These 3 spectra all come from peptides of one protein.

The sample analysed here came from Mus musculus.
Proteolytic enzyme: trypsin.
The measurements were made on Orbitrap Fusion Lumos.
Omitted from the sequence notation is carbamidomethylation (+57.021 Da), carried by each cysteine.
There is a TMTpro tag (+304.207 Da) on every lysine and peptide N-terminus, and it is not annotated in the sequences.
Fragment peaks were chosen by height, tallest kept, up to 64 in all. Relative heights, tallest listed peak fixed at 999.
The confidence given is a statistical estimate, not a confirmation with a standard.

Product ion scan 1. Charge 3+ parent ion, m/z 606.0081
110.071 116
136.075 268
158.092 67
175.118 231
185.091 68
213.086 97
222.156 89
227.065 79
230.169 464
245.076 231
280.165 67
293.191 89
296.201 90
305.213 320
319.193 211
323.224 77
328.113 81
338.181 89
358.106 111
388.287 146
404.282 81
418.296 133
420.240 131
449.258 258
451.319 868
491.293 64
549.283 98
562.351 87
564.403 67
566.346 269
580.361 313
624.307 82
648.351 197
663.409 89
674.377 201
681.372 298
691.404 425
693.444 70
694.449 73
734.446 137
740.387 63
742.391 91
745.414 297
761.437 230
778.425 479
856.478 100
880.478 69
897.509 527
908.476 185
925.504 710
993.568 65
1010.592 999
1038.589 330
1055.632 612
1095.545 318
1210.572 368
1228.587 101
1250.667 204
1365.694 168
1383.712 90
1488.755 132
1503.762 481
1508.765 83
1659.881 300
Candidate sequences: {"RTEAYLPDDK": "confident"}
Identified fragments:
110.071 116 unknown
136.075 268 imm(Y)
158.092 67 unknown
175.118 231 unknown
185.091 68 unknown
213.086 97 unknown
222.156 89 unknown
227.065 79 unknown
230.169 464 unknown
245.076 231 unknown
280.165 67 unknown
293.191 89 unknown
296.201 90 unknown
305.213 320 intact tag
319.193 211 unknown
323.224 77 unknown
328.113 81 int(PDD)
338.181 89 unknown
358.106 111 unknown
388.287 146 unknown
404.282 81 unknown
418.296 133 unknown
420.240 131 unknown
449.258 258 unknown
451.319 868 y1
491.293 64 unknown
549.283 98 unknown
562.351 87 unknown
564.403 67 unknown
566.346 269 y2
580.361 313 unknown
624.307 82 unknown
648.351 197 unknown
663.409 89 a3
674.377 201 b3-NH3
681.372 298 y3
691.404 425 b3
693.444 70 unknown
694.449 73 unknown
734.446 137 unknown
740.387 63 unknown
742.391 91 unknown
745.414 297 b4-NH3
761.437 230 unknown
778.425 479 y4
856.478 100 unknown
880.478 69 unknown
897.509 527 a5
908.476 185 b5-NH3
925.504 710 b5
993.568 65 unknown
1010.592 999 a6
1038.589 330 b6
1055.632 612 unknown
1095.545 318 unknown
1210.572 368 unknown
1228.587 101 unknown
1250.667 204 b8
1365.694 168 b9
1383.712 90 unknown
1488.755 132 unknown
1503.762 481 unknown
1508.765 83 unknown
1659.881 300 unknown

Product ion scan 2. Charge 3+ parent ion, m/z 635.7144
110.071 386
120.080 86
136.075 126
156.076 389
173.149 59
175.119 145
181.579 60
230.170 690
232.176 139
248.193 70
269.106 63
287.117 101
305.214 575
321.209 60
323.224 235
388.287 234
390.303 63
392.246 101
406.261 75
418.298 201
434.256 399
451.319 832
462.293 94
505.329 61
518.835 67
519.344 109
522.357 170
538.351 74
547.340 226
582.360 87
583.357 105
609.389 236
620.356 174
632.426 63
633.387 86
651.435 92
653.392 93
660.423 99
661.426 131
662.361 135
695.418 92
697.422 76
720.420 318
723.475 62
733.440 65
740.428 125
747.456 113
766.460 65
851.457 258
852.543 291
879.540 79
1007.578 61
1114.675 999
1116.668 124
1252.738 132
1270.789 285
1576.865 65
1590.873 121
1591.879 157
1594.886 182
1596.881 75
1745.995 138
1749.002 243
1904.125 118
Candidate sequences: {"KDALESAMK": "confident"}
Identified fragments:
110.071 386 unknown
120.080 86 unknown
136.075 126 unknown
156.076 389 unknown
173.149 59 unknown
175.119 145 unknown
181.579 60 unknown
230.170 690 unknown
232.176 139 unknown
248.193 70 unknown
269.106 63 unknown
287.117 101 unknown
305.214 575 intact tag
321.209 60 unknown
323.224 235 unknown
388.287 234 unknown
390.303 63 unknown
392.246 101 unknown
406.261 75 unknown
418.298 201 unknown
434.256 399 unknown
451.319 832 y1
462.293 94 b3^2
505.329 61 unknown
518.835 67 b4^2
519.344 109 unknown
522.357 170 unknown
538.351 74 unknown
547.340 226 unknown
582.360 87 y2
583.357 105 b5^2
609.389 236 unknown
620.356 174 unknown
632.426 63 unknown
633.387 86 unknown
651.435 92 unknown
653.392 93 y3
660.423 99 unknown
661.426 131 unknown
662.361 135 unknown
695.418 92 unknown
697.422 76 unknown
720.420 318 unknown
723.475 62 unknown
733.440 65 unknown
740.428 125 y4
747.456 113 unknown
766.460 65 unknown
851.457 258 y5-H2O
852.543 291 b2
879.540 79 unknown
1007.578 61 unknown
1114.675 999 unknown
1116.668 124 unknown
1252.738 132 b6
1270.789 285 unknown
1576.865 65 unknown
1590.873 121 unknown
1591.879 157 unknown
1594.886 182 unknown
1596.881 75 unknown
1745.995 138 unknown
1749.002 243 unknown
1904.125 118 unknown

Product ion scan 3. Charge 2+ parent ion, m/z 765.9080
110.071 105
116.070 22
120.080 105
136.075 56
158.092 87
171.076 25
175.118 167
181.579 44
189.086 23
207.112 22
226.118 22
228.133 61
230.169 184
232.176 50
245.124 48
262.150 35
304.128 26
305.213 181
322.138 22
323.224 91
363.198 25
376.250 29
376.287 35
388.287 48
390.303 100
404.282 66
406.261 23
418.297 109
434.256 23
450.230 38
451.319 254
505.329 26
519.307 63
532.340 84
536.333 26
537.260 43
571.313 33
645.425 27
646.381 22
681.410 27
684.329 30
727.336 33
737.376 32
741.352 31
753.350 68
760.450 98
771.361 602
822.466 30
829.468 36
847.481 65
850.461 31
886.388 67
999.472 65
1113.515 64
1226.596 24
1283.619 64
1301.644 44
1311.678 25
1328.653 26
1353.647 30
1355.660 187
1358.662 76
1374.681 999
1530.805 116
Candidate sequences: {"LNLDSFSSTSR": "confident"}
Identified fragments:
110.071 105 unknown
116.070 22 unknown
120.080 105 imm(F)
136.075 56 unknown
158.092 87 y1-NH3
171.076 25 unknown
175.118 167 y1
181.579 44 unknown
189.086 23 unknown
207.112 22 unknown
226.118 22 unknown
228.133 61 unknown
230.169 184 unknown
232.176 50 unknown
245.124 48 y2-NH3
262.150 35 y2
304.128 26 int(SFS-H2O)
305.213 181 intact tag
322.138 22 int(SFS)
323.224 91 unknown
363.198 25 y3
376.250 29 unknown
376.287 35 unknown
388.287 48 unknown
390.303 100 a1
404.282 66 unknown
406.261 23 unknown
418.297 109 b1
434.256 23 unknown
450.230 38 y4
451.319 254 unknown
505.329 26 unknown
519.307 63 unknown
532.340 84 b2
536.333 26 unknown
537.260 43 y5
571.313 33 unknown
645.425 27 b3
646.381 22 unknown
681.410 27 unknown
684.329 30 y6
727.336 33 unknown
737.376 32 unknown
741.352 31 unknown
753.350 68 y7-H2O
760.450 98 b4
771.361 602 y7
822.466 30 unknown
829.468 36 b5-H2O
847.481 65 b5
850.461 31 unknown
886.388 67 y8
999.472 65 y9
1113.515 64 y10
1226.596 24 unknown
1283.619 64 unknown
1301.644 44 unknown
1311.678 25 unknown
1328.653 26 unknown
1353.647 30 unknown
1355.660 187 unknown
1358.662 76 unknown
1374.681 999 unknown
1530.805 116 precursor

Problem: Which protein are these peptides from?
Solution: Protein transport protein Sec16A (Sec16a, E9QAT4).